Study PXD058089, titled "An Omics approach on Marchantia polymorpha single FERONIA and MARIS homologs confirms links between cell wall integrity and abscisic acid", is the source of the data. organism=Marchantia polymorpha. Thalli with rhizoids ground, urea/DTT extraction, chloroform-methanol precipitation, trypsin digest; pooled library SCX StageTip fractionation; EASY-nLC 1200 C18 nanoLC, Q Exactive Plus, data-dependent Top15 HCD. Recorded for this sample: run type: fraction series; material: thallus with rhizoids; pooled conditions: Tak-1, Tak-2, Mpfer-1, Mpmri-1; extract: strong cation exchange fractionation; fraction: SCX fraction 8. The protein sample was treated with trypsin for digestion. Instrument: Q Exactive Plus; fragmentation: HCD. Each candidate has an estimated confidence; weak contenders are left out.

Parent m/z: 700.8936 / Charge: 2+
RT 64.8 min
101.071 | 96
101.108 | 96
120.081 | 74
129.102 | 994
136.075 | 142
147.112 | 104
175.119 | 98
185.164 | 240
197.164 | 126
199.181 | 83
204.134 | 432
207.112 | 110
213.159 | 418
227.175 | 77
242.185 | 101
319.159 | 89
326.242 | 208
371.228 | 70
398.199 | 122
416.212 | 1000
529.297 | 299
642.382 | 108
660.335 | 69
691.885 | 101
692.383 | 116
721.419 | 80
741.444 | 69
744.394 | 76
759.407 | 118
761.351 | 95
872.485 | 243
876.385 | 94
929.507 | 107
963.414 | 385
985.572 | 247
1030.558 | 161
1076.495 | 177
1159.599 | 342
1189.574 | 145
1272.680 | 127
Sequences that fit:
1. KIETGMVILPDGK | very strong
Mods: none
Chemical formula: C62H109N15O19S
Precursor error: -1.3 ppm
Explained intensity: 78%
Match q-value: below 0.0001
Source protein: NADH:flavin oxidoreductase/NADH oxidase N-terminal domain-containing protein (AXG93_4123s1130, A0A176WJK5)
Residues: 140-152
Organism: Marchantia polymorpha
Order not fixed by the main ion series: none
Fragment matches:
101.071 | 96 = n/a
101.108 | 96 = a1
120.081 | 74 = n/a
129.102 | 994 = y1-H2O
136.075 | 142 = n/a
147.112 | 104 = y1
175.119 | 98 = n/a
185.164 | 240 = VI-CO internal
197.164 | 126 = n/a
199.181 | 83 = IL-CO internal
204.134 | 432 = y2
207.112 | 110 = n/a
213.159 | 418 = VI internal
227.175 | 77 = IL internal
242.185 | 101 = b2
319.159 | 89 = y3
326.242 | 208 = VIL internal
371.228 | 70 = b3
398.199 | 122 = y4-H2O
416.212 | 1000 = y4
529.297 | 299 = b5
642.382 | 108 = y6
660.335 | 69 = b6
691.885 | 101 = precursor-H2O^2
692.383 | 116 = precursor-NH3^2
721.419 | 80 = n/a
741.444 | 69 = y7
744.394 | 76 = n/a
759.407 | 118 = b7
761.351 | 95 = n/a
872.485 | 243 = b8
876.385 | 94 = n/a
929.507 | 107 = y9
963.414 | 385 = n/a
985.572 | 247 = b9
1030.558 | 161 = y10
1076.495 | 177 = n/a
1159.599 | 342 = y11
1189.574 | 145 = n/a
1272.680 | 127 = y12